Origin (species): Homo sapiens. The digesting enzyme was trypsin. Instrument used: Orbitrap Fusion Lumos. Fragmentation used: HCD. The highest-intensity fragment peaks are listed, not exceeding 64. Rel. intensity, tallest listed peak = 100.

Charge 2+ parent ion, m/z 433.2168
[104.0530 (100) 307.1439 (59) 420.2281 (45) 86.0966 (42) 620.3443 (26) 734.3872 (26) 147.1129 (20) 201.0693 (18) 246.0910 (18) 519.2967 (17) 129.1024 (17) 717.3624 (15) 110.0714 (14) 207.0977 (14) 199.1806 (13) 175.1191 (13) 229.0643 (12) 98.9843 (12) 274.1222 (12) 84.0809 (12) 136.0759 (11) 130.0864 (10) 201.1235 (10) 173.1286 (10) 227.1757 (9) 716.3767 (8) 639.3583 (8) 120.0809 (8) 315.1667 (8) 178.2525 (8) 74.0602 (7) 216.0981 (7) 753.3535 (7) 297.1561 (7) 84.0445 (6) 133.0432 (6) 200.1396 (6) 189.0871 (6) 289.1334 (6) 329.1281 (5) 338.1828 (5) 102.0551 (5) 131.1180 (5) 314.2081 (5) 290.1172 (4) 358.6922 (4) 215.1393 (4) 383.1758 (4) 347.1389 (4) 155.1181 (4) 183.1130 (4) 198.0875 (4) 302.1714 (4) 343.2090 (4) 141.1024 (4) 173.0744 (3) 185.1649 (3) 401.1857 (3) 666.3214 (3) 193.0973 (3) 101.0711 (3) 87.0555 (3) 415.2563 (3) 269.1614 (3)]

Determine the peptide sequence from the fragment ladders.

In neutral form, the 2+ precursor at m/z 433.2168 has a mass of 864.419 Da.

y ladder as read from the C-terminus, with water plus a proton (19.018) as the base:
y1 147.1129: +128.0951 = K
y2 307.1439: +160.0310 = C(+57.02)
y3 420.2281: +113.0842 = L/I
y4 519.2967: +99.0686 = V
y5 620.3443: +101.0476 = T
y6 734.3872: +114.0429 = N
Step from the final y ion to the whole peptide (MH+): 131.04 = M

b-ion series, N-terminus onward, starting at 1.007 (a proton):
b2 246.0910: +245.0837 = a gap that could be M + N
b3 347.1389: +101.0479 = T

Matched peptide: MNTVLC(cam)K. Calculated mass: 864.420 Da. These steps cannot tell L from I.

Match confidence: almost certain, 99%
Ions assigned:
  104.0530 imm M
  307.1439 y2
  420.2281 y3
  86.0966 imm L/I
  620.3443 y5
  734.3872 y6
  147.1129 y1
  246.0910 b2
  519.2967 y4
  129.1024 y1-H2O
  717.3624 y6-NH3
  229.0643 b2-NH3
  274.1222 LC(cam) internal
  84.0809 imm K-NH3
  130.0864 y1-NH3
  201.1235 TV internal
  173.1286 TV-CO internal
  716.3767 y6-H2O
  315.1667 NTV internal
  74.0602 imm T
  216.0981 NT internal
  297.1561 NTV-H2O internal
  133.0432 imm C(cam)
  289.1334 y2-H2O
  329.1281 b3-H2O
  314.2081 TVL internal
  290.1172 y2-NH3
  358.6922 y6-H2O++
  347.1389 b3
  183.1130 TV-H2O internal
  198.0875 NT-H2O internal
  87.0555 imm N